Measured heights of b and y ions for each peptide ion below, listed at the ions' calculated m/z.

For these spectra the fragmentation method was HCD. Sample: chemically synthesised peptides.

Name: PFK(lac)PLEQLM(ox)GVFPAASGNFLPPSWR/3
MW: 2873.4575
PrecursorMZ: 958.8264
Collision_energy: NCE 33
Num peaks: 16
175.119 30 y1
245.128 13 b2
445.245 35 b3
545.283 13 y4
642.336 100 y5
655.381 10 b5
755.420 18 y6
784.424 20 b6
912.483 27 b7
1025.567 12 b8
1073.553 18 y9
1160.585 19 y10
1229.623 12 b10
1231.622 14 y11
1328.692 14 b11
1399.712 62 y13

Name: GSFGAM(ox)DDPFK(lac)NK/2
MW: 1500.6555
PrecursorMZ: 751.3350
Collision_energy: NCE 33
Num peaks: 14
145.061 4 b2
147.113 52 y1
261.156 34 y2
292.129 8 b3
349.151 5 b4
461.272 27 y3
608.340 9 y4
679.308 7 y11++
705.393 100 y5
820.420 22 y6
935.447 23 y7
1082.482 22 y8
1153.519 10 y9
1210.541 17 y10

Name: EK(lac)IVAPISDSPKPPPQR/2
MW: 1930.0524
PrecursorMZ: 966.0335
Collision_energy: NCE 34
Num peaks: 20
175.119 10 y1
330.166 53 b2
400.230 4 y3
443.250 35 b3
497.283 3 y4
542.318 8 b4
594.336 35 y5
659.859 13 y12++
695.378 10 y13++
744.912 4 y14++
801.454 3 y15++
819.484 10 y7
906.516 31 y8
1021.543 3 y9
1108.575 11 y10
1221.659 4 y11
1318.711 100 y12
1389.749 42 y13
1488.817 24 y14
1601.901 7 y15

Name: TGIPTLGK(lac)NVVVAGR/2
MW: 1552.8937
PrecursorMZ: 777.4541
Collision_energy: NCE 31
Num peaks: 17
159.076 29 b2
175.119 88 y1
232.140 19 y2
272.160 14 b3
303.178 10 y3
402.246 20 y4
470.261 17 b5
501.314 19 y5
583.345 3 b6
600.383 4 y6
641.878 100 y12++
714.426 25 y7
914.542 2 y8
971.563 48 y9
1084.647 18 y10
1185.695 15 y11
1282.748 52 y12

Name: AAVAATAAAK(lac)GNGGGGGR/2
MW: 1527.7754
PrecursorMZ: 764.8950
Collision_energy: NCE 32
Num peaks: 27
143.081 17 b2
175.119 6 y1
232.140 7 y2
242.150 63 b3
289.162 4 y3
313.187 35 b4
346.183 8 y4
384.224 25 b5
403.205 7 y5
416.207 1 y9++
460.226 13 y6
485.272 5 b6
556.309 20 b7
573.286 1 y13++
574.269 9 y7
627.346 8 b8
631.291 100 y8
698.383 4 b9
729.376 2 y17++
831.407 63 y9
898.499 3 b10
902.444 75 y10
973.481 86 y11
1044.518 55 y12
1145.566 56 y13
1216.603 28 y14
1287.640 25 y15

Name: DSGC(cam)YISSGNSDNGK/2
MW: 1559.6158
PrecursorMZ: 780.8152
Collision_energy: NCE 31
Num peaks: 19
147.113 12 y1
203.066 14 b2
204.134 14 y2
260.088 5 b3
318.177 19 y3
420.118 29 b4
433.204 10 y4
520.236 9 y5
583.182 20 b5
634.279 11 y6
696.266 8 b6
723.302 1 y14++
778.333 38 y8
865.365 100 y9
870.330 1 b8
978.449 41 y10
1141.512 19 y11
1301.543 1 y12
1358.564 3 y13

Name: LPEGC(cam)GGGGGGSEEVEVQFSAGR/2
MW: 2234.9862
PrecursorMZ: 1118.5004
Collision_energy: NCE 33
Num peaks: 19
175.119 43 y1
211.144 27 b2
232.140 31 y2
303.178 19 y3
340.187 100 b3
390.210 54 y4
537.278 48 y5
557.239 18 b5
665.337 71 y6
764.405 35 y7
893.448 42 y8
992.516 47 y9
1061.958 55 y22++
1121.559 35 y10
1337.633 23 y12
1394.655 28 y13
1451.676 32 y14
1622.740 24 y17
1679.762 39 y18

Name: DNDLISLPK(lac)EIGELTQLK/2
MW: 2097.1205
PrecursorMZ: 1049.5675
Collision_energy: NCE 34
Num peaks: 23
147.113 6 y1
230.077 19 b2
260.197 3 y2
345.104 100 b3
388.255 3 y3
458.188 30 b4
489.303 10 y4
571.272 4 b5
602.387 9 y5
658.304 5 b6
664.377 7 y11++
731.430 3 y6
771.388 1 b7
788.451 20 y7
901.535 11 y8
992.054 1 y17++
1030.578 9 y9
1068.557 5 b9
1230.694 3 y10
1327.747 74 y11
1440.831 8 y12
1527.863 20 y13
1640.947 5 y14

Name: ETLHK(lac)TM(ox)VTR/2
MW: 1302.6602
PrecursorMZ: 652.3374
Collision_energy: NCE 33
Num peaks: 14
175.119 66 y1
231.098 28 b2
276.167 17 y2
375.235 21 y3
480.750 96 y7++
481.241 77 b4
522.270 17 y4
537.292 37 y8++
587.816 13 y9++
623.318 74 y5
681.357 22 b5
823.434 100 y6
960.493 39 y7
1073.577 15 y8

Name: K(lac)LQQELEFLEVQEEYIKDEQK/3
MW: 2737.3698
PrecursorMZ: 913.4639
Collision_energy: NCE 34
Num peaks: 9
147.113 71 y1
275.171 38 y2
314.207 58 b2
442.266 56 b3
519.241 62 y4
647.336 100 y5
941.494 41 b7
1052.526 44 y8
1181.568 62 y9

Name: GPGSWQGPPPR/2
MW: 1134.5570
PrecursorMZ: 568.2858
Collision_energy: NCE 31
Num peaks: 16
155.081 29 b2
175.119 100 y1
212.103 11 b3
262.153 1 y5++
272.172 22 y2
299.135 23 b4
369.224 31 y3
462.738 3 y8++
466.277 16 y4
523.299 74 y5
539.775 5 y10++
651.357 37 y6
670.294 1 b7
837.437 23 y7
924.469 3 y8
981.490 18 y9

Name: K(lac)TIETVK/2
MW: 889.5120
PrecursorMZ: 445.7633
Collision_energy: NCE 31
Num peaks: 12
147.113 79 y1
246.181 18 y2
272.652 2 b4++
302.171 31 b2
323.176 1 b5++
347.229 21 y3
415.255 15 b3
476.271 31 y4
544.298 7 b4
589.356 86 y5
690.403 100 y6
744.414 1 b6

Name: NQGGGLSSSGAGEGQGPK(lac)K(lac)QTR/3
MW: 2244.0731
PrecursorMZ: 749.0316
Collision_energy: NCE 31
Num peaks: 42
175.119 31 y1
243.109 49 b2
276.167 29 y2
300.130 10 b3
302.674 2 y4++
357.152 4 b4
402.732 1 y5++
404.225 49 y3
451.259 33 y6++
479.769 67 y7++
527.257 12 b6
543.799 11 y8++
572.309 6 y9++
604.341 36 y4
614.289 5 b7
636.831 1 y10++
665.341 4 y11++
701.321 2 b8
729.371 2 y13++
772.887 3 y14++
788.353 2 b9
804.457 8 y5
845.375 6 b10
901.510 64 y6
916.412 5 b11
921.435 1 b19++
958.532 100 y7
973.433 7 b12
973.482 1 y19++
1001.993 2 y20++
1086.590 11 y8
1102.476 8 b13
1143.612 23 y9
1159.497 3 b14
1272.654 1 y10
1287.556 2 b15
1329.676 14 y11
1400.713 1 y12
1457.734 1 y13
1631.798 1 y15
1641.746 1 b18
1718.830 1 y16

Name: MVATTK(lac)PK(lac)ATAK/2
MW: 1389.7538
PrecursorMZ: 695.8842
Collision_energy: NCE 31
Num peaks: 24
147.113 5 y1
218.150 4 y2
231.116 54 b2
302.153 23 b3
319.198 6 y3
344.205 1 y6++
390.235 9 y4
403.201 7 b4
444.263 4 y7++
494.787 6 y8++
504.249 2 b5
545.311 3 y9++
580.830 2 y10++
590.351 4 y5
630.364 1 y11++
687.404 100 y6
704.365 1 b6
887.520 22 y7
988.567 22 y8
1001.534 1 b8
1089.615 24 y9
1160.652 39 y10
1244.656 1 b11
1259.721 2 y11